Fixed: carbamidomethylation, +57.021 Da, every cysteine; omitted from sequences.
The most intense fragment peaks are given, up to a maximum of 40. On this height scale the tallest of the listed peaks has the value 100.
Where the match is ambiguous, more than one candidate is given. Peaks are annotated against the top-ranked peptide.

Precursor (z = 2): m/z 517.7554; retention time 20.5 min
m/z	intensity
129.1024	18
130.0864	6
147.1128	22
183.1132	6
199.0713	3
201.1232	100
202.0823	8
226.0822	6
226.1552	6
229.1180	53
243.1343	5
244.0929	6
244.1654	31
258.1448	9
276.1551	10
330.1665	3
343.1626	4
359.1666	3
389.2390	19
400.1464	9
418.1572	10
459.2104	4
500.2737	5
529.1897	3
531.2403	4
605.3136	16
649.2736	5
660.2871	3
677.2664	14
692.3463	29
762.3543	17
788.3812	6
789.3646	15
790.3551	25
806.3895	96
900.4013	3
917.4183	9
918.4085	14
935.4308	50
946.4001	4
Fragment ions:
y1 +K 147.1128
y2 +E 276.1551
y3 +L 389.2390
y5 +SE 605.3136
y6 +S 692.3463
y7 +N 806.3895
y8 +E 935.4308
b2 +VE 229.1180
b3 +N 343.1626
y1-H2O 129.1024
y1-NH3 130.0864
y2-H2O 258.1448
y4-H2O 500.2737
y7-H2O 788.3812
y7-NH3 789.3646
y8-H2O 917.4183
y8-NH3 918.4085
y8-H2O++ 459.2104
a2 201.1232
int. NS 202.0823
int. EN-H2O 226.0822
int. EL 243.1343
int. EN 244.0929
int. SEL 330.1665
int. ENSS 418.1572
What it could be: {"VENSSELEK": 0.99}
Mods: none; Theoretical neutral mass: 1033.4928 Da; Precursor mass error: +3.4 ppm; Share of listed intensity explained: 79%; Bond coverage: 7 of 8; From protein: Chromodomain-helicase-DNA-binding protein 7 (LOC113501251, A0A7E5WBN9); Residues: 1391-1399; Stretches of unproven order: S5-E6

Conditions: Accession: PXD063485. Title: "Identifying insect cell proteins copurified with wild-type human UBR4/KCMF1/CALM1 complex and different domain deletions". The sample was obtained from Trichoplusia ni. Conditions of this sample: strain: High Five cells; material: purified recombinant human UBR4/KCMF1/CALM1 complex with copurified insect proteins; extract: HisTrap affinity and size-exclusion purification. Enzyme used for proteolysis: trypsin. Fragmentation by HCD; spectra measured on Orbitrap Exploris 480.